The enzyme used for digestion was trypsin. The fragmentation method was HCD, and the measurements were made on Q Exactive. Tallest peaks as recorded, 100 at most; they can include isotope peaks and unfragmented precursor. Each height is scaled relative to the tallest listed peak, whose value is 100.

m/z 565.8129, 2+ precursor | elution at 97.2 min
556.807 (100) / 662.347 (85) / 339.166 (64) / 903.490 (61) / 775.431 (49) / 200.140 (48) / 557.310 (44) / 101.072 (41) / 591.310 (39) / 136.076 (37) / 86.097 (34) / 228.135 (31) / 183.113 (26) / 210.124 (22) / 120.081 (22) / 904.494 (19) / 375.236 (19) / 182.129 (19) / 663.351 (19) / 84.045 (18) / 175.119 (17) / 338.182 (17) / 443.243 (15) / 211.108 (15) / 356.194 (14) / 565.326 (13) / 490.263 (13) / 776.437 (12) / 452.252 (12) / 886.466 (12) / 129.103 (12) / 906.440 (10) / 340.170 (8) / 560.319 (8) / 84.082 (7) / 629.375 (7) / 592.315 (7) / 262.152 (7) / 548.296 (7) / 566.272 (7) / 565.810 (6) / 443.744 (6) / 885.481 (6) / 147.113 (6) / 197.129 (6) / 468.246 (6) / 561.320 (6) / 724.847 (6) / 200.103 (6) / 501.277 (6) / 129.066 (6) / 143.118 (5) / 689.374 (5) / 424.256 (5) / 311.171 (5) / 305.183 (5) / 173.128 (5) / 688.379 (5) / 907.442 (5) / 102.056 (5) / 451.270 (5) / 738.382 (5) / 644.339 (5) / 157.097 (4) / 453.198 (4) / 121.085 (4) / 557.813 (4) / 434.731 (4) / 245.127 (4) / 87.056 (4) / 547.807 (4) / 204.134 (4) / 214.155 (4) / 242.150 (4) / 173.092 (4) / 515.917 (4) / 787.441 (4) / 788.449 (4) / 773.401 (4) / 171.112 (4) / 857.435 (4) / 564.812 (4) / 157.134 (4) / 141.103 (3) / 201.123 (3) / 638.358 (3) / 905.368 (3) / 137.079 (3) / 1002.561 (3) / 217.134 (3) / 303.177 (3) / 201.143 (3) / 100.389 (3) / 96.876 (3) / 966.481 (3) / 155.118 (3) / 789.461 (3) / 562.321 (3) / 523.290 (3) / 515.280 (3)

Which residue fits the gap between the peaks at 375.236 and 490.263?
They sit 115.027 apart, and that matches aspartate (D) (residue mass 115.027).

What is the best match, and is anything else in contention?
QVQIATDISR (confidence 99%)

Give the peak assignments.
175.119 is y1 | 262.152 is y2 | 375.236 is y3 | 490.263 is y4 | 591.310 is y5 | 662.347 is y6 | 775.431 is y7 | 903.490 is y8 | 452.252 is y8++ | 1002.561 is y9 | 228.135 is b2 | 356.194 is b3 | 245.127 is y2-NH3 | 644.339 is y6-H2O | 885.481 is y8-H2O | 886.466 is y8-NH3 | 443.243 is y8-H2O++ | 210.124 is b2-H2O | 211.108 is b2-NH3 | 338.182 is b3-H2O | 339.166 is b3-NH3 | 451.270 is b4-H2O | 523.290 is b5-NH3 | 738.382 is b7-H2O | 101.072 is a1 | 200.140 is a2 | 556.807 is precursor-H2O++ | 565.810 is precursor++ | 173.092 is internal AT | 173.128 is internal IS-CO | 183.113 is internal IS-H2O | 201.123 is internal IS | 214.155 is internal QI-CO | 242.150 is internal QI | 84.045 is imm Q-NH3 | 86.097 is imm L/I | 201.143 is a2 13C | 340.170 is b3-NH3 13C | 443.744 is y8-H2O++ 13C | 557.310 is precursor-H2O++ 13C | 557.813 is precursor-H2O++ 13C2 | 592.315 is y5 13C | 663.351 is y6 13C | 776.437 is y7 13C | 904.494 is y8 13C

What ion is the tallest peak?
The peak at m/z 556.807 is assigned to precursor-H2O++, which represents the whole peptide after loss of water.

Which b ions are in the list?
b2 and b3.

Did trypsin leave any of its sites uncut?
The peptide contains none.

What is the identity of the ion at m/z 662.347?
mz=662.347; ion=y6; description=the last 6 residues (ATDISR), charge 1+